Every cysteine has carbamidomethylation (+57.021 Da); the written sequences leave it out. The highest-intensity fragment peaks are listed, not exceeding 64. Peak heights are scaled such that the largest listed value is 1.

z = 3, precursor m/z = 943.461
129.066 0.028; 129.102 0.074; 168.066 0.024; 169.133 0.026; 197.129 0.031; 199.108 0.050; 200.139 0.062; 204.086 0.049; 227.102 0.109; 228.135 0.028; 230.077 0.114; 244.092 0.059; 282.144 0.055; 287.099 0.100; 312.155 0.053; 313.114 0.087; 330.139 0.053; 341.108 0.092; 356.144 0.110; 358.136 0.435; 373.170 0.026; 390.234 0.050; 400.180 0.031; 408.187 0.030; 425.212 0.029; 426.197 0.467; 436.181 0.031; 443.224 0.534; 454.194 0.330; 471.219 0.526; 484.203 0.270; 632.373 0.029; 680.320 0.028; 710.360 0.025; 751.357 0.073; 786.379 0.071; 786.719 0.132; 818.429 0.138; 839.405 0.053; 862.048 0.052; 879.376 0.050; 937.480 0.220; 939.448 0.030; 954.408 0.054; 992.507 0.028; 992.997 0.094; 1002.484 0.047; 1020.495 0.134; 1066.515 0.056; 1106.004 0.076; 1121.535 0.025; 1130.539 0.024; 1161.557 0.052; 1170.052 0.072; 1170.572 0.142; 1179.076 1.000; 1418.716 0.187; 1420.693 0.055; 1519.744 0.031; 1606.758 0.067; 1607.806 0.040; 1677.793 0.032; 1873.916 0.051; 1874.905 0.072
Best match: AGDNIPEEQPVASTPTTVSDGENKKDK via the M+1 peak
Estimated confidence: strong
PTMs: none | Molecular formula: C117H191N33O48 | Monoisotopic mass: 2826.3519 Da | Order not fixed by the main ion series: A1-G2, E7-Q9, P10-V11, A12-S13, P15-V18, S19-D20, G21-E22, N23-K24, K25-K27
Ion assignments: 129.066: b2 | 129.102: y1-18 | 169.133: internal PV-28 | 197.129: internal PV | 199.108: internal TP | 200.139: internal NI-28 | 227.102: internal PE | 228.135: internal NI | 230.077: internal DN | 244.092: b3 | 287.099: internal GDN | 330.139: a4 | 341.108: b4-17 | 356.144: internal PEE | 358.136: b4 | 390.234: y3 | 400.180: internal GDNI | 443.224: a5 | 454.194: b5-17 | 471.219: b5 | 484.203: internal PEEQ | 632.373: y5 | 680.320: internal PEEQPV | 818.429: y7 | 839.405: y16(2+) | 937.480: y18(2+) | 954.408: b9 | 992.507: y19-18(2+) | 992.997: y19-17(2+) | 1002.484: y9-18 | 1020.495: y9 | 1121.535: y21-18(2+) | 1130.539: y21(2+) | 1170.052: y22-18(2+) | 1170.572: y22-17(2+) | 1179.076: y22(2+) | 1418.716: y13 | 1519.744: y14 | 1873.916: y18 | 1874.905: y18 13C

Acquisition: Derived from Homo sapiens. Sample conditions: strain: primary erythroid progenitor (CFU-E) cells; material: whole cell lysate; clinical group: healthy donor; treatment: unstimulated, growth factor deprived; method: label-free LC-MS/MS, Q Exactive. Proteins were subjected to digestion with trypsin. Ion dissociation was performed by HCD.